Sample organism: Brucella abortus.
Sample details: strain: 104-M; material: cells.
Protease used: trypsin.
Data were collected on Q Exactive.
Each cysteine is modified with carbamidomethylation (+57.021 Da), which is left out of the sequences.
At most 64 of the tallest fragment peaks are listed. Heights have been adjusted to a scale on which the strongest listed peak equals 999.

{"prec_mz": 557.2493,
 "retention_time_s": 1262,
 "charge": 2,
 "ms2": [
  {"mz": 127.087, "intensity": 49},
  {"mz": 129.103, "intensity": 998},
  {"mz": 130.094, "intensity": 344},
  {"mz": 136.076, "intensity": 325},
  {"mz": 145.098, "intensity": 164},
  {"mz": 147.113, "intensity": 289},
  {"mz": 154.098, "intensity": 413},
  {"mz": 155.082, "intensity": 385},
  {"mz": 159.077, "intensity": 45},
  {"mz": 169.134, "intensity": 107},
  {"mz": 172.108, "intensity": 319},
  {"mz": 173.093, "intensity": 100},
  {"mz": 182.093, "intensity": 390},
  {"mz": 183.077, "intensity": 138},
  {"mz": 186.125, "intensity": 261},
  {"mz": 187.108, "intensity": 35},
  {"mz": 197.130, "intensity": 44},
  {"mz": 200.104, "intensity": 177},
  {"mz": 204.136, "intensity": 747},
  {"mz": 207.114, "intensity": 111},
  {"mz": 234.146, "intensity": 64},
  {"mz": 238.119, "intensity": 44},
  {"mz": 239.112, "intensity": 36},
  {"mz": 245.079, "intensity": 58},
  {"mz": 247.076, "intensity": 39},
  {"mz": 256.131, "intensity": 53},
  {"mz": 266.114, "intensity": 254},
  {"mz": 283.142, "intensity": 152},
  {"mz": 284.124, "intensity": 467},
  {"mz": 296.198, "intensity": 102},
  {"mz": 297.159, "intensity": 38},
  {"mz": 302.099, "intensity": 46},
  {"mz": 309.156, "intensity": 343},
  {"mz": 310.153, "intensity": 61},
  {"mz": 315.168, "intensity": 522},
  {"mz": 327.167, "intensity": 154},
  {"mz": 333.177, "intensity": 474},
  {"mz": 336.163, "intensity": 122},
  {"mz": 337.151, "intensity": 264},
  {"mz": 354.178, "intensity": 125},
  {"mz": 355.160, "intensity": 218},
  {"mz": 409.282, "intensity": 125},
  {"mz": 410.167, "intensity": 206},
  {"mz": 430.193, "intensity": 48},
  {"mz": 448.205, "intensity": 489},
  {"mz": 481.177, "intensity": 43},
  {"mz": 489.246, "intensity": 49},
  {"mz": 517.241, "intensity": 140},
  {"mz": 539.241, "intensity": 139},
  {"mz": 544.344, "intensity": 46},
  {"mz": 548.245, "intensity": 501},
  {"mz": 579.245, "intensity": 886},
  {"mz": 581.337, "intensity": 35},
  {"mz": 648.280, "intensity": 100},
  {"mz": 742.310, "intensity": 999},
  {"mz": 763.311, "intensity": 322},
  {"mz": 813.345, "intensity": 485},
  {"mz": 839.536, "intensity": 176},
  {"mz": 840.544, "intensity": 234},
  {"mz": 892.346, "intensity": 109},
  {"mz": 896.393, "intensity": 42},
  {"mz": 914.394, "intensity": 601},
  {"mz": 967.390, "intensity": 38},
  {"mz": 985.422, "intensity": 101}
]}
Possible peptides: {"QATAYMDEGK": "99%"}
Modifications: none
Molecular formula: C46H72N12O18S
Mass error: +2.9 ppm
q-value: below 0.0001
Taxon: Brucella abortus
Measured neutral mass: 1112.484 Da
Peaks accounted for:
ion	m/z
y1-H2O	129.103
Imm-Y	136.076
int. AT-CO	145.098
y1	147.113
int. AT-H2O	155.082
a2	172.108
int. AT	173.093
b2-H2O	182.093
b2-NH3	183.077
y2-H2O	186.125
y2-NH3	187.108
b2	200.104
y2	204.136
int. DE	245.079
int. MD	247.076
b3-H2O	283.142
b3-NH3	284.124
int. DEG	302.099
y3-H2O	315.168
y3	333.177
b4-H2O	354.178
b4-NH3	355.160
y4-H2O	430.193
y4	448.205
int. AYMD	481.177
b5-H2O	517.241
precursor-H2O++	548.245
y5	579.245
b6-H2O	648.280
y6	742.310
b7-H2O	763.311
y7	813.345
b8-H2O	892.346
y8-H2O	896.393
y8	914.394
b9	967.390
y9	985.422